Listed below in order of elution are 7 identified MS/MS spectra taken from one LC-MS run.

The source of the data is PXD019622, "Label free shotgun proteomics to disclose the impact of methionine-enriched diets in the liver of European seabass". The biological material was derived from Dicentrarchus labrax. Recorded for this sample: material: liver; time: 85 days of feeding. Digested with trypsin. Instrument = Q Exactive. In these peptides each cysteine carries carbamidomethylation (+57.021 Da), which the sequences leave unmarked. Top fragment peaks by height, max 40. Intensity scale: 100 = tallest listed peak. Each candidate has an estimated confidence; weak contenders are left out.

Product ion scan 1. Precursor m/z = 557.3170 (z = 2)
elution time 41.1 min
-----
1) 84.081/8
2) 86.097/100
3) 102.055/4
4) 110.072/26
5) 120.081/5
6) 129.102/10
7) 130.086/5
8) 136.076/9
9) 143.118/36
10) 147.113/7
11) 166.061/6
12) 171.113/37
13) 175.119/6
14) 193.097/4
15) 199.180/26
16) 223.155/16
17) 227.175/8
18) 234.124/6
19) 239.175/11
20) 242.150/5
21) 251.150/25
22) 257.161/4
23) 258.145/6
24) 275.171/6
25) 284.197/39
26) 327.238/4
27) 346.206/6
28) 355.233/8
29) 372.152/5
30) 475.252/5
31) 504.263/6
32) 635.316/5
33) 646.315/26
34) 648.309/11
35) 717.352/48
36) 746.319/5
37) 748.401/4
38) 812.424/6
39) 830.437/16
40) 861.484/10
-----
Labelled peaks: 147.11 y1+; 275.17 y2+; 346.21 y3+; 475.25 y4+; 646.32 y6+; 717.35 y7+; 830.44 y8+; 171.11 b2+; 284.20 b3+; 129.10 y1-H2O+; 130.09 y1-NH3+; 257.16 y2-H2O+; 258.15 y2-NH3+; 812.42 y8-H2O+; 143.12 a2+; 199.18 internal IL-CO; 227.18 internal IL; 242.15 internal IAG; 355.23 internal LIAG; 372.15 internal AGNE; 84.08 immonium K-NH3; 86.10 immonium L/I; 102.06 immonium E
Leading candidate: GILIAGNEAQK (very high, 99%)
Monoisotopic mass: 1112.6190 Da | Cleavages seen: 8 of 10 | Protein match: Complex I assembly factor ACAD9, mitochondrial (acad9, A0A8C4E509) | Position in protein: 169-179

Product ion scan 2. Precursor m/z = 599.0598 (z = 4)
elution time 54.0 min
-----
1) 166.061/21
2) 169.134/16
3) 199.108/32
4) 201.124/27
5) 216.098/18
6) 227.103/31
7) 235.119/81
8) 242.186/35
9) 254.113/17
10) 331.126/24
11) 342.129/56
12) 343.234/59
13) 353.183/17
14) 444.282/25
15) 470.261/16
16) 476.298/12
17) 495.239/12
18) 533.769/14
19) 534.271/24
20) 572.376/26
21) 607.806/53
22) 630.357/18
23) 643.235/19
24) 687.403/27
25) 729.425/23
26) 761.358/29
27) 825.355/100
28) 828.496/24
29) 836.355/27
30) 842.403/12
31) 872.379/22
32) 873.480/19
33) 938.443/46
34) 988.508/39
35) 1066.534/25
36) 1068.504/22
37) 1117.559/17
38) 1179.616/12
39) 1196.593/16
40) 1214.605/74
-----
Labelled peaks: 343.23 y3+; 444.28 y4+; 572.38 y5+; 687.40 y6+; 873.48 y7+; 988.51 y8+; 1117.56 y9+; 1214.61 y10+; 607.81 y10++; 242.19 b2+; 476.30 b4+; 1066.53 b9+; 533.77 b9++; 1179.62 b10+; 1196.59 y10-H2O+; 331.13 internal SQD; 342.13 internal PED; 495.24 internal PHLM(ox); 643.24 internal PEDWD
Leading candidate: LKPHLM(ox)SQDIPEDWDKTPVK (very high, 99%)
Monoisotopic mass: 2392.2097 Da | Cleavages seen: 11 of 19

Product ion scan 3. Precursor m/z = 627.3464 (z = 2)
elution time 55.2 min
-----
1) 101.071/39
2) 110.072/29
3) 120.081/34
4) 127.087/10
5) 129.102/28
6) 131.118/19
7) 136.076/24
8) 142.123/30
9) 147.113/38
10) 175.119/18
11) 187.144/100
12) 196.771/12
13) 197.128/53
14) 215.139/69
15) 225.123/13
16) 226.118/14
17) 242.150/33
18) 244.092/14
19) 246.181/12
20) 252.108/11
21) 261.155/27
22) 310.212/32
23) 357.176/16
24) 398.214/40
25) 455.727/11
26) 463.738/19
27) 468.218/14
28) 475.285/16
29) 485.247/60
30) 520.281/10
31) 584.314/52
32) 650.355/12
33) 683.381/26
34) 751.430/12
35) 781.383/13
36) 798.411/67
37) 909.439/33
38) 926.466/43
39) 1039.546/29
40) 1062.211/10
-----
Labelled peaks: 147.11 y1+; 261.16 y2+; 398.21 y3+; 485.25 y4+; 584.31 y5+; 683.38 y6+; 798.41 y7+; 926.47 y8+; 463.74 y8++; 1039.55 y9+; 520.28 y9++; 215.14 b2+; 129.10 y1-H2O+; 468.22 y4-NH3+; 781.38 y7-NH3+; 909.44 y8-NH3+; 197.13 b2-H2O+; 310.21 b3-H2O+; 751.43 b7-H2O+; 187.14 a2+; 242.15 internal LQ; 244.09 internal QD; 252.11 internal HN; 357.18 internal LQD; 101.07 immonium Q; 110.07 immonium H
Leading candidate: ITLQDVVSHNK (very high, 99%)
Monoisotopic mass: 1252.6776 Da | Cleavages seen: 9 of 10 | Protein match: IQ motif containing GTPase activating protein 2 (iqgap2, A0A8C4IQQ0) | Position in protein: 933-943

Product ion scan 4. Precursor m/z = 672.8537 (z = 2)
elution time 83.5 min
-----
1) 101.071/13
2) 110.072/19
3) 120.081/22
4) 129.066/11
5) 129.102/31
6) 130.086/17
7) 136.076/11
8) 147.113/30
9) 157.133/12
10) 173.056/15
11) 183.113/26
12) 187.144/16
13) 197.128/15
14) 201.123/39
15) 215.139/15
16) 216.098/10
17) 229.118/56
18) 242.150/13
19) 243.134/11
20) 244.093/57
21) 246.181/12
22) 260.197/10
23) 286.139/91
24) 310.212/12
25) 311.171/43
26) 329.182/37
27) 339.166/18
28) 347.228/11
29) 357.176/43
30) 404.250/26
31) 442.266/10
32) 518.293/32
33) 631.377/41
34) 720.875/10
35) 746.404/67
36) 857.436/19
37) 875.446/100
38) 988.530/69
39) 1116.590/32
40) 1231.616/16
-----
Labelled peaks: 147.11 y1+; 260.20 y2+; 347.23 y3+; 404.25 y4+; 518.29 y5+; 631.38 y6+; 746.40 y7+; 875.45 y8+; 988.53 y9+; 1116.59 y11+; 1231.62 y12+; 229.12 b2+; 286.14 b3+; 357.18 b4+; 129.10 y1-H2O+; 130.09 y1-NH3+; 857.44 y8-H2O+; 339.17 b4-H2O+; 201.12 a2+; 329.18 a4+; 101.07 internal GA-CO; 129.07 internal GA; 173.06 internal DG; 215.14 internal LE-CO; 242.15 internal GAL; 243.13 internal LE; 244.09 internal DGA
Leading candidate: LDGALEDLNGSLK (very high, 99%)
Monoisotopic mass: 1343.6933 Da | Cleavages seen: 12 of 12 | Protein match: glutathione transferase (gstt1b, A0A8C4EVK3) | Position in protein: 159-171

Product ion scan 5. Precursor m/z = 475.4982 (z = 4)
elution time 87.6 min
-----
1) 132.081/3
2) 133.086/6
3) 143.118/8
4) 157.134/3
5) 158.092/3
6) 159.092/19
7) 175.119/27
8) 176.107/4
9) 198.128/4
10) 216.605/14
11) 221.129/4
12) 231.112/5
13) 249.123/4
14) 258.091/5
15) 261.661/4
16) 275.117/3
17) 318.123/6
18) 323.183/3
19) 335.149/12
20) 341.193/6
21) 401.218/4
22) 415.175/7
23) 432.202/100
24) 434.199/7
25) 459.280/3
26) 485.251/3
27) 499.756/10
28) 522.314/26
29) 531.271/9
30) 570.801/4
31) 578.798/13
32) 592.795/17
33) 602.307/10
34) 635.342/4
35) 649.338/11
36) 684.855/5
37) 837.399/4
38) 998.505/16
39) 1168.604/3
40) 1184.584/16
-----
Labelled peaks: 175.12 y1+; 335.15 y2+; 432.20 y3+; 216.61 y3++; 531.27 y4+; 602.31 y5+; 249.12 b2+; 485.25 b4+; 998.51 b8+; 499.76 b8++; 1184.58 b9+; 592.80 b9++; 649.34 b10++; 684.86 b11++; 158.09 y1-NH3+; 318.12 y2-NH3+; 415.18 y3-NH3+; 231.11 b2-H2O+; 221.13 a2+; 258.09 internal PC; 159.09 immonium W
Leading candidate: FTVHIRDEWLAVPCR (very high, 99%)
Monoisotopic mass: 1897.9621 Da | Cleavages seen: 9 of 14 | Protein match: Histidine ammonia-lyase (hal, A0A8C4IDN4) | Position in protein: 4-18

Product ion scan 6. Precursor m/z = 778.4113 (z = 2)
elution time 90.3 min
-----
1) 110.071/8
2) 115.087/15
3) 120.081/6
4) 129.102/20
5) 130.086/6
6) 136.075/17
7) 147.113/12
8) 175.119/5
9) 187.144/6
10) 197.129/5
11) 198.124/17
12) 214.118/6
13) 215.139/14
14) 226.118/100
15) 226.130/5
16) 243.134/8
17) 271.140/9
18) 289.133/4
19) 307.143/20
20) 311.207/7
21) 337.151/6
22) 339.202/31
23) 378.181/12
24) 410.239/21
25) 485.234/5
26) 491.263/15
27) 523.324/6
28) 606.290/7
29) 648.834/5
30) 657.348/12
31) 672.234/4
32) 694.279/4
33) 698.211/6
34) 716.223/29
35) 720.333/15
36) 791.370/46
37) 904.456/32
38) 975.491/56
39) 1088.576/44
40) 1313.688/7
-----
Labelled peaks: 147.11 y1+; 307.14 y2+; 378.18 y3+; 491.26 y4+; 606.29 y5+; 720.33 y6+; 791.37 y7+; 904.46 y8+; 975.49 y9+; 1088.58 y10+; 1313.69 y12+; 657.35 y12++; 243.13 b2+; 129.10 y1-H2O+; 130.09 y1-NH3+; 289.13 y2-H2O+; 648.83 y12-NH3++; 215.14 a2+; 198.12 internal PQ-CO; 226.12 internal PQ; 339.20 internal PQI; 410.24 internal PQIA; 523.32 internal PQIAI
Leading candidate: LEPQIAIANDLACK (very high, 99%)
Monoisotopic mass: 1554.8076 Da | Cleavages seen: 11 of 13 | Protein match: Perilipin (plin2, A0A8C4I1R3) | Position in protein: 72-85

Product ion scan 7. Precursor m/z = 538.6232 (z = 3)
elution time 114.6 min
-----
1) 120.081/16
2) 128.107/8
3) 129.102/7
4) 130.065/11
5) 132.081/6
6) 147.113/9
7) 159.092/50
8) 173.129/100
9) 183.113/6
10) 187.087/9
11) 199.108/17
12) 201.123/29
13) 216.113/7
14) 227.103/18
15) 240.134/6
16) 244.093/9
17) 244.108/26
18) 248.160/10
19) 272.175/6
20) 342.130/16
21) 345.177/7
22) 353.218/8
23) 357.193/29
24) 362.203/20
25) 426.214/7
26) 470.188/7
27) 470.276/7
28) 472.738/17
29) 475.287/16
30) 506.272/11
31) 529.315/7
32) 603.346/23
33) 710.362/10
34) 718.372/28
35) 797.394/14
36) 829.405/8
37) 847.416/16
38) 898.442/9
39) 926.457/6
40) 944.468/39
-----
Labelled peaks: 147.11 y1+; 248.16 y2+; 362.20 y3+; 475.29 y4+; 603.35 y6+; 718.37 y7+; 847.42 y8+; 944.47 y9+; 472.74 y9++; 201.12 b2+; 129.10 y1-H2O+; 345.18 y3-NH3+; 829.41 y8-H2O+; 926.46 y9-H2O+; 183.11 b2-H2O+; 353.22 b4-H2O+; 173.13 a2+; 199.11 internal PE-CO; 216.11 internal GW-CO; 227.10 internal PE; 244.09 internal DGA; 244.11 internal GW; 342.13 internal PED; 357.19 internal IGW; 470.19 internal PEDGA; 470.28 internal IIGW; 159.09 immonium W
Leading candidate: SIIGWLPEDGAINTK (very high, 99%)
Monoisotopic mass: 1612.8461 Da | Cleavages seen: 9 of 14 | Protein match: phosphoenolpyruvate carboxykinase (GTP) (pck2, A0A8C4DW15) | Position in protein: 586-600